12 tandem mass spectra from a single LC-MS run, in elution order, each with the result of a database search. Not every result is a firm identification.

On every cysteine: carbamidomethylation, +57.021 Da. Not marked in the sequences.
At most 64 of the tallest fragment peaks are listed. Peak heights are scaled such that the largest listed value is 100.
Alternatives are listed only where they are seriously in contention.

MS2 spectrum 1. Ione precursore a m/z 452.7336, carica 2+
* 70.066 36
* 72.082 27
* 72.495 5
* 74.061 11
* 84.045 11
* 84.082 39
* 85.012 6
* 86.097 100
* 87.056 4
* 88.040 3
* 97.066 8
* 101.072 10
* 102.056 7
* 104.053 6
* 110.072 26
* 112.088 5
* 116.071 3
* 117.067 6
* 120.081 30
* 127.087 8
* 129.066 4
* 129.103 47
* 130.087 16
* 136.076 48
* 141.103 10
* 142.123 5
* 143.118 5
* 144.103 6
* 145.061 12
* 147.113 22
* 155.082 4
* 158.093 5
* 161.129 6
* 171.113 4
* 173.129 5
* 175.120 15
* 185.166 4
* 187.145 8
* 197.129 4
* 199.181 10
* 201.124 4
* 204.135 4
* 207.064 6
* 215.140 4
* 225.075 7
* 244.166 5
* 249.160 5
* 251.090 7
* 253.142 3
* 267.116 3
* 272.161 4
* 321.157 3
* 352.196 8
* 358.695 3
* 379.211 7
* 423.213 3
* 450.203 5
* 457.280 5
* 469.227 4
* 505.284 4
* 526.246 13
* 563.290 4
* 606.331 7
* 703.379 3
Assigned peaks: y1 147.11, y4 505.28, y4++ 253.14, y5 606.33, y6 703.38, y6++ 352.20, b2 145.06, y1-H2O 129.10, y1-NH3 130.09, a2 117.07, imm(P) 70.07, imm(T) 74.06, imm(K-NH3) 84.08, imm(L/I) 86.10, imm(N) 87.06, imm(M) 104.05
Ranking: {"SGGPTMNIK": "favoured, 75%"}

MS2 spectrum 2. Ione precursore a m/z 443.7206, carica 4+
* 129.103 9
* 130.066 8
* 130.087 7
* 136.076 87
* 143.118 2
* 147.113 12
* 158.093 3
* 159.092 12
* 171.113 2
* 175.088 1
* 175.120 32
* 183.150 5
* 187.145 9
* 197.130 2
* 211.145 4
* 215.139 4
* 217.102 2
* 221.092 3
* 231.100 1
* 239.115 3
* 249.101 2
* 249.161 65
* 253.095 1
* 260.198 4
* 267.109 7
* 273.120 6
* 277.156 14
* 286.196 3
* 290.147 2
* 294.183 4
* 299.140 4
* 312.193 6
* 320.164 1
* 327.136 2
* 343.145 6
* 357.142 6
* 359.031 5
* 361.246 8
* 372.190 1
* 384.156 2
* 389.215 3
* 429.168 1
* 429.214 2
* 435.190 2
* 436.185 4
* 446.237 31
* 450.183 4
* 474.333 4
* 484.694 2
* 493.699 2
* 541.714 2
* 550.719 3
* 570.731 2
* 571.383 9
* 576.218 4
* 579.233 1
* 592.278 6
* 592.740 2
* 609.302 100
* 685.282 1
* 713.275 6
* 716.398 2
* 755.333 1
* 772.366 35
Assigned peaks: y1 147.11, y2 260.20, y3 361.25, y4 474.33, y5 571.38, y5++ 286.20, b2 267.11, b4++ 231.10, b5 576.22, b6 713.28, b6++ 357.14, b7++ 450.18, b8++ 493.70, b9++ 550.72, y1-H2O 129.10, y1-NH3 130.09, b2-H2O 249.10, b8-H2O++ 484.69, b9-H2O++ 541.71, a2 239.12, a6 685.28, imm(W) 159.09
Ranking: {"HEGHDHWSNTPITIK": "secure, 99%"}
Monoisotopic mass: 1770.8438 Da
Mass error: +5.4 ppm
Share of listed intensity explained: 19%
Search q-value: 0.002
Peptide ends: one end was not made by the enzyme

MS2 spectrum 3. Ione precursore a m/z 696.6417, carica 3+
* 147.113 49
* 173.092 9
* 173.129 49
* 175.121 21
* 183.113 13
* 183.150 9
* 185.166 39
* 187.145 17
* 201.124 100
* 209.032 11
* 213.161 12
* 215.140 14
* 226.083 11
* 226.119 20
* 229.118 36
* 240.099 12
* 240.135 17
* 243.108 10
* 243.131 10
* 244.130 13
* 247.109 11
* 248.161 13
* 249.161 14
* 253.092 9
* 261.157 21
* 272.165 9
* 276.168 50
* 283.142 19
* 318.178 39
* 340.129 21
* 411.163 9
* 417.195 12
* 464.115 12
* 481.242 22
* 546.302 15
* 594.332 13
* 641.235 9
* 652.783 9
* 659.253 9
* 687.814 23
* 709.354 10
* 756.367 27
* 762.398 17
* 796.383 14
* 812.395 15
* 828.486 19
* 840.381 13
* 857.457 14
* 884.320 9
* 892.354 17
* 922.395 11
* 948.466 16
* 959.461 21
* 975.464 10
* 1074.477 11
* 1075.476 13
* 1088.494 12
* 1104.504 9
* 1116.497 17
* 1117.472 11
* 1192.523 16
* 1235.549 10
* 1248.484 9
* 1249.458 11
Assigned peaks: y1 147.11, y2 261.16, y3 318.18, y4 481.24, y5 594.33, y6 709.35, y7 796.38, y9 1074.48, b2 229.12, y2-NH3 244.13, a2 201.12, y9 isotope 1075.48
Ranking: {"VEQNYDHQN[+0.9840]YSDLYGNK": "probable, 90%"}
Monoisotopic mass: 2086.8868 Da
Mass error: +7.9 ppm
Share of listed intensity explained: 30%
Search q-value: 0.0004

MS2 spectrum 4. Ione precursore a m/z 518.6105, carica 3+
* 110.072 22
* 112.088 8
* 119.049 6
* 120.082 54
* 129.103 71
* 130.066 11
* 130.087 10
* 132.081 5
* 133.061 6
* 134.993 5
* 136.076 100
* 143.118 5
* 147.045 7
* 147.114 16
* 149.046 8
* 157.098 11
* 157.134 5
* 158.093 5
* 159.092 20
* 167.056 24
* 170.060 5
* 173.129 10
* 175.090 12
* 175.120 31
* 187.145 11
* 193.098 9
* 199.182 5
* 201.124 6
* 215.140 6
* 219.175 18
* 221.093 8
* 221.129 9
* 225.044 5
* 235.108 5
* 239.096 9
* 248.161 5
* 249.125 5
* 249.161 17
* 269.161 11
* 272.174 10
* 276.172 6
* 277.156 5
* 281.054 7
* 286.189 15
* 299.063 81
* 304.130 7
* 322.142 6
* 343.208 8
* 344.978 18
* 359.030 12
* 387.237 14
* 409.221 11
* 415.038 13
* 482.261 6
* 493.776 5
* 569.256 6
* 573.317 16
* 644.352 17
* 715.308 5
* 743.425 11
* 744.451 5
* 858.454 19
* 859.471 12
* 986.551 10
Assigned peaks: y2 286.19, y3 387.24, y4 573.32, y5 644.35, y6 743.43, y7 858.45, y8 986.55, y8++ 493.78, b2 157.10, y2-NH3 269.16, a2 129.10, int(GY-CO) 193.10, int(GY) 221.09, int(TF-CO) 221.13, int(TF) 249.13, int(FK) 276.17, int(GYT-H2O) 304.13, int(GYT) 322.14, imm(F) 120.08, imm(Y) 136.08, imm(W) 159.09
Ranking: {"VGYTFKDVAWTPR[+14.0157]": "outside chance, 35%"}

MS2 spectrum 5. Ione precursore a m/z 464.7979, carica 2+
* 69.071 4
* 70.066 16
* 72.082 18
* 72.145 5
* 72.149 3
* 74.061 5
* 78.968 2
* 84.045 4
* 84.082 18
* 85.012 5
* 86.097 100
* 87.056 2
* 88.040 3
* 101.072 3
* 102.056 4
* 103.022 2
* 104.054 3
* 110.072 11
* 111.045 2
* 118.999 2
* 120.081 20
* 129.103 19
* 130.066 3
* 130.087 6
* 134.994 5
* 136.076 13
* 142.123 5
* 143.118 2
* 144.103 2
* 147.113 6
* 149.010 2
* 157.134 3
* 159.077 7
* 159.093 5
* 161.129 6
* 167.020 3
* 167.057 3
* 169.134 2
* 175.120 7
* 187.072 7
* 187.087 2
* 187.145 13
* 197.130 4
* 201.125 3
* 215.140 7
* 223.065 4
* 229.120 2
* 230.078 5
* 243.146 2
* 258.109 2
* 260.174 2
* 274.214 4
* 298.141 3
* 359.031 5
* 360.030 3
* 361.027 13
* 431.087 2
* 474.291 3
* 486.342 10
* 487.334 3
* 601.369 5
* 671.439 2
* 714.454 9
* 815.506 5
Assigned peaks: y2 260.17, y4 486.34, y5 601.37, y6 714.45, y7 815.51, b2 215.14, y2-NH3 243.15, b2-H2O 197.13, a2 187.15, imm(T) 74.06, imm(L/I) 86.10, imm(D) 88.04
Ranking: {"ITLDLLAR[+14.0157]": "outside chance, 30%"}

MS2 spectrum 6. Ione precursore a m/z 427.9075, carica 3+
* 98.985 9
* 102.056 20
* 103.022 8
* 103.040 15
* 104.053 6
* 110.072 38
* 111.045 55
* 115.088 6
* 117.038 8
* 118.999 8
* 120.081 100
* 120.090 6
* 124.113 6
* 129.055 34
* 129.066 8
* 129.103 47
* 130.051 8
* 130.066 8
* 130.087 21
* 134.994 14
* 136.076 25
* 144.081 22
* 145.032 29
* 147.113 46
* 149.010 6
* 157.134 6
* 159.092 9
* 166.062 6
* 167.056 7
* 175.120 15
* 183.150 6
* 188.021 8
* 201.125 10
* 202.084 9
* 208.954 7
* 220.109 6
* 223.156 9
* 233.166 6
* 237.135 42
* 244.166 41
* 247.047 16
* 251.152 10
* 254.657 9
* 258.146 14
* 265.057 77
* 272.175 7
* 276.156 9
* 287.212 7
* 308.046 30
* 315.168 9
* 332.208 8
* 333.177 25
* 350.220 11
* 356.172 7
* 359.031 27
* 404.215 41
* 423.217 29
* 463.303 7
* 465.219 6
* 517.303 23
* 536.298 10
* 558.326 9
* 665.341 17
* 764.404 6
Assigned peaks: y1 147.11, y2 276.16, y3 333.18, y4 404.22, y5 517.30, b2 237.14, b3 423.22, b4 536.30, b5 665.34, b6 764.40, y1-H2O 129.10, y1-NH3 130.09, y2-H2O 258.15, y2-NH3++ 130.07, y3-H2O 315.17, imm(E) 102.06, imm(H) 110.07, imm(W) 159.09
Ranking: {"VHWLEVLAGEK as its M+1 isotope": "secure, 99%"}
Monoisotopic mass: 1279.6925 Da
Share of listed intensity explained: 36%
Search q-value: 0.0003

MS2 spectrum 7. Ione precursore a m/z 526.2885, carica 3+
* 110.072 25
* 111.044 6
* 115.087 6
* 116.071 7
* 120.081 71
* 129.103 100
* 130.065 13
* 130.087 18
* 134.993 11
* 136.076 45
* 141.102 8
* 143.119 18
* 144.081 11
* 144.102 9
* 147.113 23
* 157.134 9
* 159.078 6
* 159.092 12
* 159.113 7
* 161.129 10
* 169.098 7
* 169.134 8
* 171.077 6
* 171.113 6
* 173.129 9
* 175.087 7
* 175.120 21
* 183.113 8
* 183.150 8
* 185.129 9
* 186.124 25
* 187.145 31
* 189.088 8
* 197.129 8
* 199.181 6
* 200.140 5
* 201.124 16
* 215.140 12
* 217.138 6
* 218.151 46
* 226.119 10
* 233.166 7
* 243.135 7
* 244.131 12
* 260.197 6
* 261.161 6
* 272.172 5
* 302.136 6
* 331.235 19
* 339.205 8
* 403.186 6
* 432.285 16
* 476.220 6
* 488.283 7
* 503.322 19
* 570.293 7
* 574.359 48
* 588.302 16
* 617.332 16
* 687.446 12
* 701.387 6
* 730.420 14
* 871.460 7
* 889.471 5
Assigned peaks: y1 147.11, y2 260.20, y4 488.28, y5 617.33, y6 730.42, b2 215.14, b4 476.22, y1-H2O 129.10, y1-NH3 130.09, b2-H2O 197.13, a2 187.15
Ranking: {"LTNM[+15.9949]LSGILENNLK as its M+1 isotope": "probable, 90%"}
Monoisotopic mass: 1574.8338 Da
Share of listed intensity explained: 26%
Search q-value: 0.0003

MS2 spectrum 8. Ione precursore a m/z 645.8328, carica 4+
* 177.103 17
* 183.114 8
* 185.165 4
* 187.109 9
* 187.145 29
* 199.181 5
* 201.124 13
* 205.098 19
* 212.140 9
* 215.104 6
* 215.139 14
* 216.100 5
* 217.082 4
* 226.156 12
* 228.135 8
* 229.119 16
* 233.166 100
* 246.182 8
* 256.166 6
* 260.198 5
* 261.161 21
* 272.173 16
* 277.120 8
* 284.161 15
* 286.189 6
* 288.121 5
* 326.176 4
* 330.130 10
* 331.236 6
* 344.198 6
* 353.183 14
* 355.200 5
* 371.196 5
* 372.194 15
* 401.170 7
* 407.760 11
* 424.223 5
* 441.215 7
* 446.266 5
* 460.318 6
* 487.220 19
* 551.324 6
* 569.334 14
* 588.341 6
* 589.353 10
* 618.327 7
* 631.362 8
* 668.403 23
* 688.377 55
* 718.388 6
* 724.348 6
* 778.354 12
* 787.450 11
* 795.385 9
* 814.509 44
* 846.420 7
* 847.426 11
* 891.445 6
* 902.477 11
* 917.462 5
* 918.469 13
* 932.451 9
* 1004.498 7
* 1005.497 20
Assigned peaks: y2 246.18, y4 460.32, y5 589.35, y7 814.51, y7++ 407.76, y7+++ 272.17, b2 261.16, a2 233.17, int(PKE) 355.20, int(PKETL) 569.33, int(PKETLV) 668.40
Ranking: {"FIFGFEADNHCINTVPKETLVK as its M+1 isotope": "uncertain, 55%"}

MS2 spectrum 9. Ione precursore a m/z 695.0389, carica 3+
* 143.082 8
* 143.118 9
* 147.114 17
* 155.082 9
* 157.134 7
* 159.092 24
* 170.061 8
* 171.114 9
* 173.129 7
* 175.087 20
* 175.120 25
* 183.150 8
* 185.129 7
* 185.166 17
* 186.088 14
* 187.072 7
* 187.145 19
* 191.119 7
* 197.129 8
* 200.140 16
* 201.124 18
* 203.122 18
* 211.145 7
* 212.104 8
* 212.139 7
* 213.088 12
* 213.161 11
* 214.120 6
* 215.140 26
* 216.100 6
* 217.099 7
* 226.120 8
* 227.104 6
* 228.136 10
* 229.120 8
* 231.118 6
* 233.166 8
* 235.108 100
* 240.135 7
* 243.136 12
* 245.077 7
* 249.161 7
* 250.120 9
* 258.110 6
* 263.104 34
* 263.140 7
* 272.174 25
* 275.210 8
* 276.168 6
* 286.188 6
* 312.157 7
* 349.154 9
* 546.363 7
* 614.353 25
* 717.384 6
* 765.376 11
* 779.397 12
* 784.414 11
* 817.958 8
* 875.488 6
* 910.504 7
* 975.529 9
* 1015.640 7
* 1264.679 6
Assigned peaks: y1 147.11, y2 275.21, y5 546.36, y9 1015.64, y14++ 817.96, y16++ 910.50, b2 263.10, y17-NH3++ 975.53, a2 235.11, int(ANY) 349.15
Ranking: {"DFANYVDEINKQVASLKK as its M+1 isotope": "favoured, 80%"}

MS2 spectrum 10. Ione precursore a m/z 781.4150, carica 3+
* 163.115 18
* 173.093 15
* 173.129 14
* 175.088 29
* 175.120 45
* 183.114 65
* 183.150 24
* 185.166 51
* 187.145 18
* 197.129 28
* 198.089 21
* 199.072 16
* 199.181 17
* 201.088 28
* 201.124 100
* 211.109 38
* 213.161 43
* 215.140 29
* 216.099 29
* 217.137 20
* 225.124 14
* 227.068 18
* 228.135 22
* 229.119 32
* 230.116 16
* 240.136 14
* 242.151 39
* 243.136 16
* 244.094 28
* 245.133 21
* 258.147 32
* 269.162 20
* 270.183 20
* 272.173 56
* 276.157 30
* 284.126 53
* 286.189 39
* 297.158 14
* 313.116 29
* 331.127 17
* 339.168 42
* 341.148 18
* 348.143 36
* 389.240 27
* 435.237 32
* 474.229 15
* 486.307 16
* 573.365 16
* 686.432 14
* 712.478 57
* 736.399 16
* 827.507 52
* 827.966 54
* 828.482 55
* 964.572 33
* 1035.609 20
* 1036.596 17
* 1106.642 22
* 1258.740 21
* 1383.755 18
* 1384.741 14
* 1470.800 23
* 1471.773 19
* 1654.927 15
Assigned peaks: y2 276.16, y3 389.24, y5 573.37, y6 686.43, y11 1258.74, y15 1654.93, y15++ 827.97, b2 229.12, y2-H2O 258.15, b2-H2O 211.11, b3-H2O 339.17, a2 201.12, int(PAD) 284.13, int(QPA) 297.16, int(QDS-H2O) 313.12, int(QDS) 331.13
Ranking: {"EVQDSQPADISEKDLLALIEK as its M+1 isotope": "probable, 90%"}
Monoisotopic mass: 2340.2060 Da
Share of listed intensity explained: 29%
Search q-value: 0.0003

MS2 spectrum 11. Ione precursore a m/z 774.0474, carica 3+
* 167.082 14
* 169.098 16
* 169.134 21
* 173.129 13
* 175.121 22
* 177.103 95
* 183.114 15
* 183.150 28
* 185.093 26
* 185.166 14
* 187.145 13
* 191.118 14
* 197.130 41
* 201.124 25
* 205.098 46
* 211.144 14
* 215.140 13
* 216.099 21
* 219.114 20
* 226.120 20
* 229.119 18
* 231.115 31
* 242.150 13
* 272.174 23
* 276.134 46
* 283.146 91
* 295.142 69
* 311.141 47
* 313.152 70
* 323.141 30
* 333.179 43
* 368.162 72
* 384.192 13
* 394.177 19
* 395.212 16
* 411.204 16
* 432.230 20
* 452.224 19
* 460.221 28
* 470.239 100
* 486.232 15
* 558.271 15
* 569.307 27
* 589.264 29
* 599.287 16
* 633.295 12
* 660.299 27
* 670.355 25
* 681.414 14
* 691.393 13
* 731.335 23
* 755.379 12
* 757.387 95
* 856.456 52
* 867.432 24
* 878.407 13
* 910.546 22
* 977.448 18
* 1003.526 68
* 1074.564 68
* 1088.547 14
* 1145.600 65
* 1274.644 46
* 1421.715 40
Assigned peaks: y3 333.18, y4 470.24, y5 569.31, y6 670.36, y7 757.39, y8 856.46, y9 1003.53, y10 1074.56, y11 1145.60, y12 1274.64, y13 1421.72, y16++ 867.43, b2 205.10, b3 368.16, y4-H2O 452.22, a2 177.10, int(PS-H2O) 167.08, int(AP) 169.10, int(TV-CO) 173.13, int(TV-H2O) 183.11, int(PS) 185.09, int(FA-CO) 191.12, int(TV) 201.12, int(SQ) 216.10, int(FA) 219.11, int(QF) 276.13, int(FY-CO) 283.15, int(PSQ-H2O) 295.14, int(FY) 311.14, int(PSQ) 313.15, int(APSQ) 384.19, int(PSQF) 460.22, int(PSQFE) 589.26, int(PSQFEA) 660.30
Ranking: {"GFYFAPSQFEAAFVSTVHGEK as its M+1 isotope": "secure, 99%"}
Monoisotopic mass: 2318.1008 Da
Share of listed intensity explained: 72%
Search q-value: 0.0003

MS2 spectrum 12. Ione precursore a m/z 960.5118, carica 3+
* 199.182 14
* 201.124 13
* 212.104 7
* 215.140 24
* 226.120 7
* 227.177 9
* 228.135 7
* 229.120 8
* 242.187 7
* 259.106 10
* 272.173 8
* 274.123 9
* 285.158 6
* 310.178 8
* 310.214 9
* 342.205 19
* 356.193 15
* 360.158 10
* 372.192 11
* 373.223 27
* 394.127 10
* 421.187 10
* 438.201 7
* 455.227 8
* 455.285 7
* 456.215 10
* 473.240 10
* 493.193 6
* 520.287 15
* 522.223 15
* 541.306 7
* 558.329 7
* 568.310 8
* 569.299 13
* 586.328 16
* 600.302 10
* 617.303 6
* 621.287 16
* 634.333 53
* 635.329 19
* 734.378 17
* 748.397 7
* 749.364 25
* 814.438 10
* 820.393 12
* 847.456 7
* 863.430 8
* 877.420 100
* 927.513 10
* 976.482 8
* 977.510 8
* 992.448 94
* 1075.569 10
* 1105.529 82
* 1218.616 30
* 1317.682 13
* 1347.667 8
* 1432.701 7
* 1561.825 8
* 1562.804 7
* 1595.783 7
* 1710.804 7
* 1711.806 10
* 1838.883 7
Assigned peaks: y3 373.22, y4 520.29, y5 634.33, y6 749.36, y7 820.39, y8 877.42, y9 992.45, y10 1105.53, y11 1218.62, y12 1317.68, y13 1432.70, y14 1595.78, y15 1710.80, y16 1838.88, y17++ 976.48, b2 215.14, b5 473.24, b6 586.33, b8 814.44, b9 927.51, b14 1561.83, y3-NH3 356.19, y5-NH3 617.30, b5-H2O 455.23, b5-NH3 456.22, b6-H2O 568.31, b6-NH3 569.30, a6 558.33, int(IL-CO) 199.18, int(LD-CO) 201.12, int(IL) 227.18, int(NI) 228.14, int(LD) 229.12, int(IK) 242.19, int(SGN) 259.11, int(GNI) 285.16, int(ILD) 342.21, int(SGNI) 372.19, int(DYD) 394.13, int(ILDI) 455.29, int(DYDV) 493.19, int(KDYD) 522.22, y15 isotope 1711.81
Ranking: {"LTSGNILDIIKDYDVILDGADNFPTR as its M+1 isotope": "probable, 90%"}
Monoisotopic mass: 2877.4760 Da
Share of listed intensity explained: 80%
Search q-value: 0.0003

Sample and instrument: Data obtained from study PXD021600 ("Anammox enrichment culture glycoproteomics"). The study's record names Candidatus Kuenenia stuttgartensis and Candidatus Brocadia sapporoensis. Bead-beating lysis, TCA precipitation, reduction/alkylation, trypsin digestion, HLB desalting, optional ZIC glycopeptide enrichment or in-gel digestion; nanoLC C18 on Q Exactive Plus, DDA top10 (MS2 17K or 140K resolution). Recorded for this sample: material: enrichment culture biomass. Protease: trypsin. The spectra were recorded with HCD fragmentation.